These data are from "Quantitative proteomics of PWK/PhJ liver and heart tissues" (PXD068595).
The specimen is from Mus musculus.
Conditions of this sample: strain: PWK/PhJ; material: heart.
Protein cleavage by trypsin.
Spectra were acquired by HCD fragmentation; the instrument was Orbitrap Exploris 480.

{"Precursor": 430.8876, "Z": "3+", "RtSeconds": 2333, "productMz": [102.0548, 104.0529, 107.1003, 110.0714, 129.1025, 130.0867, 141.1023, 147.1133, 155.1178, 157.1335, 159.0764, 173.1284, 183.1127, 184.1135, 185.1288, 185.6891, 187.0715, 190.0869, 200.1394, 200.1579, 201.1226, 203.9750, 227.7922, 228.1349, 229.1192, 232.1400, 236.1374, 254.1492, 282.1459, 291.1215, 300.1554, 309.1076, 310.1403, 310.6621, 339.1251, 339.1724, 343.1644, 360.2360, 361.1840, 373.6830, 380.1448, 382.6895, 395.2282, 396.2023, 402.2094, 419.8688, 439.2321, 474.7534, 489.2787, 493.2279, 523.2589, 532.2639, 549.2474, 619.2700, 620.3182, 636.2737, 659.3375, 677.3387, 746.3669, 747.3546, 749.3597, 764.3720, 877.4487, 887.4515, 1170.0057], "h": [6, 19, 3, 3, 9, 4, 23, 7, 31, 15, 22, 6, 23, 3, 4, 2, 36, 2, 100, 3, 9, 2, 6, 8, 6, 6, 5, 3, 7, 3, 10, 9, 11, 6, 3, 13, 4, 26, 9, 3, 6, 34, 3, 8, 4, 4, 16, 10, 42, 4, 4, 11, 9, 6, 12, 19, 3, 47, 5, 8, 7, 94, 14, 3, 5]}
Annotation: 200.1394 (a2) | 764.3720 (y7) | 677.3387 (y6) | 489.2787 (y4) | 187.0715 (int(DA)) | 382.6895 (y7++) | 360.2360 (y3) | 183.1127 (int(LS-H2O)) | 159.0764 (int(DA-CO)) | 104.0529 (imm(M)) | 439.2321 (y8++) | 157.1335 (int(AL-CO)) | 877.4487 (y8) | 339.1724 (y6++) | 620.3182 (y5) | 532.2639 (y10++) | 300.1554 (int(IDA)) | 474.7534 (y9++) | 129.1025 (y1-H2O) | 201.1226 (int(LS)) | 228.1349 (b2) | 747.3546 (y7-NH3) | 147.1133 (y1) | 173.1284 (int(LS-CO)) | 310.6621 (y5++) | 102.0548 (imm(E)) | 229.1192 (int(ID)) | 746.3669 (y7-H2O) | 236.1374 (y4-H2O++) | 343.1644 (b3) | 185.1288 (int(AL)) | 130.0867 (y1-NH3) | 523.2589 (y10-H2O++) | 373.6830 (y7-H2O++) | 659.3375 (y6-H2O)
Proposed sequence: NIDALSGMEGRK (prob. 99%)
Mods: none
Theoretical neutral mass: 1289.6398 Da
Precursor mass error: +0.9 ppm
Organism: Mus musculus